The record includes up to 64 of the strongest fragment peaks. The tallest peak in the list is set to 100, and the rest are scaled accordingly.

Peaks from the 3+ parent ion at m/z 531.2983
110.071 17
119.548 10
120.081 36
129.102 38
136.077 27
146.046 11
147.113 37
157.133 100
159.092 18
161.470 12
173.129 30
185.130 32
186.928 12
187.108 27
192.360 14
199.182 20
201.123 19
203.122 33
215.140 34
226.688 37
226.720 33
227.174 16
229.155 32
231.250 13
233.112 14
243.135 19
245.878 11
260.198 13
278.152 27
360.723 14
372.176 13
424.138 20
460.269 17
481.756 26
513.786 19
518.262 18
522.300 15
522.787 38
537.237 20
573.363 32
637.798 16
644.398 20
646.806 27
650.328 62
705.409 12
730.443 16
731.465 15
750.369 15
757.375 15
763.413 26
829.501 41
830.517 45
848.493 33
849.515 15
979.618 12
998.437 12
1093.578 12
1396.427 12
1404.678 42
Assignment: VNHGELLNAAIEALK [99%]
Modified residues: none | Theoretical neutral mass: 1590.8730 Da | Precursor error: +0.1 ppm | Intensity explained: 17% | Bonds covered: 6 of 14 | Taxon: Homo sapiens | Measured neutral mass: 1590.873 Da | Specificity: one end was not made by the enzyme | Residues whose order the peaks leave open: V1-L6, N8-A9, I11-A13
Matched peaks: 110.071 -> imm H, 129.102 -> y1-H2O, 147.113 -> y1, 260.198 -> y2, 573.363 -> y5, 644.398 -> y6, 650.328 -> b6, 763.413 -> b7

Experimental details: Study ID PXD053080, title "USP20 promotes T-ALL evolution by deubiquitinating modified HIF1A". Species: Homo sapiens. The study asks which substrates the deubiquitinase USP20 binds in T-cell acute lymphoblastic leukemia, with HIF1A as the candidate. Sample conditions: material: cell lysate immunoprecipitate; genotype: USP20-Flag overexpression; treatment: anti-Flag (USP20-Flag) pull-down. The proteins were cleaved with trypsin. Instrument of acquisition: Orbitrap Exploris 480. The software merged each recognised isotope cluster into one peak at charge 1.